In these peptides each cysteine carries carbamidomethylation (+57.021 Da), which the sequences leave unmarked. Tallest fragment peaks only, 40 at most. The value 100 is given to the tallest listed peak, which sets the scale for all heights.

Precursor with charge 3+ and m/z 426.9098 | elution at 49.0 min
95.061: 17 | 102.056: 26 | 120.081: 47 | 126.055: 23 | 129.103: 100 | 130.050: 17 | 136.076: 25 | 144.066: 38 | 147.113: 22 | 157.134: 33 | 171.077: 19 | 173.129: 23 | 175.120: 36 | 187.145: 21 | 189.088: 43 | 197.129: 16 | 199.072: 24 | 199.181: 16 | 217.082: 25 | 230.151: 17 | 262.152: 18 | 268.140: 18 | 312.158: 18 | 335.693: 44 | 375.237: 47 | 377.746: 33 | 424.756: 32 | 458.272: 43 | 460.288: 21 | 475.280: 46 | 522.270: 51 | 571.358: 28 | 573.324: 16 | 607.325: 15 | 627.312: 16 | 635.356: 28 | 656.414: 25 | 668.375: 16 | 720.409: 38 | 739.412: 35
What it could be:
1. ESLTKLM[+15.9949]ATLR (prob. 0.99)
Mods: oxidation on M7
Chemical formula: C54H99N15O18S
Theoretical neutral mass: 1277.7013 Da
Mass error: +4.9 ppm
Share of listed intensity explained: 30%
Bond coverage: 7 of 10
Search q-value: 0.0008
Stretches of unproven order: E1-S2, A8-L10
Matched peaks: [(175.12, "y1"), (460.29, "y4"), (607.33, "y5"), (720.41, "y6"), (424.76, "y7++"), (475.28, "y8++"), (217.08, "b2"), (656.41, "y6-CH4SO"), (199.07, "b2-H2O"), (312.16, "b3-H2O"), (102.06, "a1"), (189.09, "a2")]

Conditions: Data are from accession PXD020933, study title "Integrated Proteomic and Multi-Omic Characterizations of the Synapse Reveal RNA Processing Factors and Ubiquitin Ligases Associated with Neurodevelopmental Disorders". Species in the dataset: Homo sapiens and Mus musculus. Proteins were digested with trypsin. Peptides were fragmented with HCD and the spectra were recorded on Q Exactive.